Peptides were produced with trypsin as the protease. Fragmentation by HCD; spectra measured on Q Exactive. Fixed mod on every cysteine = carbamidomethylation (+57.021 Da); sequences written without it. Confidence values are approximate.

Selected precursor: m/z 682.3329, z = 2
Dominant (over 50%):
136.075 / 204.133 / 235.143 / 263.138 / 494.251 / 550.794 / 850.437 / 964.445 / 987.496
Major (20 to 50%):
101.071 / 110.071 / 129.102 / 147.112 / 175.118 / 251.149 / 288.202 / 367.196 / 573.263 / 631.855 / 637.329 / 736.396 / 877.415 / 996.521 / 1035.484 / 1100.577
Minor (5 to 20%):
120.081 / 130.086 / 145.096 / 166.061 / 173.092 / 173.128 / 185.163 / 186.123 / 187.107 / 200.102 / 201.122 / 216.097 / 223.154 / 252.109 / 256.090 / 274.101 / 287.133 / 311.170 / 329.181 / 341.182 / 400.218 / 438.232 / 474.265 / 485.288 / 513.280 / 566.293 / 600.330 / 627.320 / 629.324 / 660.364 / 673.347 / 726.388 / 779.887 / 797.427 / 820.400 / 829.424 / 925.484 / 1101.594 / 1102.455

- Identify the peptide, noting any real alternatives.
  LSQASGCSVADLR, probability 0.99

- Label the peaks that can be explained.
  101.071 = imm. Q, 173.128 = a(2), 175.118 = y(1), 201.122 = b(2), 216.097 = int(ASG), 287.133 = int(SQA), 288.202 = y(2), 311.170 = b(3)-H2O, 329.181 = b(3), 400.218 = b(4), 474.265 = y(4), 660.364 = y(6), 820.400 = y(7), 877.415 = y(8), 964.445 = y(9), 1035.484 = y(10)